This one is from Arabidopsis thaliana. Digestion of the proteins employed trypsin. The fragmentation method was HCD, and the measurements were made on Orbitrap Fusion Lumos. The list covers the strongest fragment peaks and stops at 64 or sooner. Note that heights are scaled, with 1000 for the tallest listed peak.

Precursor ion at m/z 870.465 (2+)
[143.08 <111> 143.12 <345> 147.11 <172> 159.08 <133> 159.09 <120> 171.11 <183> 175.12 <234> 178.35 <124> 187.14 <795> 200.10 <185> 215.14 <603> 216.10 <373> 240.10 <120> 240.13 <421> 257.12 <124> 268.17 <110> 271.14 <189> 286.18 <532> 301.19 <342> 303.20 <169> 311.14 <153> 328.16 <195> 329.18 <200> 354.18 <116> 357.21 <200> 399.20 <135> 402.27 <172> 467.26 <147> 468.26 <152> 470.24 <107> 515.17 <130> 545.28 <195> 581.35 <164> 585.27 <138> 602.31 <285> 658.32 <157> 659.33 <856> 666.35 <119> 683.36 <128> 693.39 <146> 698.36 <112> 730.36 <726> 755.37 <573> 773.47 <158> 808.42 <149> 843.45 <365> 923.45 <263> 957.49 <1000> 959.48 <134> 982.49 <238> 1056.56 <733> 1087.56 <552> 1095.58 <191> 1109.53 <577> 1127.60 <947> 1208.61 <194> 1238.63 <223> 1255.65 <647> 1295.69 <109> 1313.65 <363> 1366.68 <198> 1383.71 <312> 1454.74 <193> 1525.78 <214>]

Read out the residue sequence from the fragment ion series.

In neutral form, the 2+ precursor at m/z 870.465 has a mass of 1738.915 Da.

We read the y series from the C-terminus, starting from water plus a proton (19.018):
y1 175.12: +156.10 = R
y(n) 545.28: +370.16 = an unread stretch
y(n) 602.31: +57.03 = G
y(n) 659.33: +57.02 = G
y(n) 730.36: +71.03 = A
y(n) 843.45: +113.09 = L/I
y(n) 957.49: +114.04 = N
y(n) 1056.56: +99.07 = V
y(n) 1127.60: +71.04 = A
y(n) 1255.65: +128.05 = Q
y(n) 1383.71: +128.06 = Q
y(n) 1454.74: +71.03 = A
y(n) 1525.78: +71.04 = A
Subtract the last y ion from the whole peptide (MH+): 214.14 = a gap, perhaps L/I + T

Stepping through the b ions from the N-terminus, beginning from a proton (1.007):
b2 215.14: +214.13 = a gap, perhaps L/I + T
b3 286.18: +71.04 = A
b4 357.21: +71.03 = A

Combined: [gap 214.13]AAQQAVNLAGG[gap 370.16]R. These steps give only the mass of each gap. L is written for L/I.

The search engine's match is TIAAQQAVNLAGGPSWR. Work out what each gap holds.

The gap of 214.13 is TI, calculated 214.132.
The gap of 370.16 is PSW, calculated 370.164.
Peptide mass: 1738.911 Da (calculated).

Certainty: confident
Peak annotations:
175.12 y1+
545.28 y4+
602.31 y5+
659.33 y6+
730.36 y7+
843.45 y8+
957.49 y9+
1056.56 y10+
1127.60 y11+
1255.65 y12+
1383.71 y13+
1454.74 y14+
1525.78 y15+
215.14 b2+
286.18 b3+
357.21 b4+
1238.63 y12-NH3+
1366.68 y13-NH3+
683.36 y13-H2O++
268.17 b3-H2O+
467.26 b5-H2O+
666.35 b7-H2O+
187.14 a2+
143.08 internal AA
143.12 internal AV-CO
171.11 internal AV
200.10 internal AQ
257.12 internal QQ
271.14 internal AAQ
328.16 internal AQQ
399.20 internal AAQQ
159.09 imm. W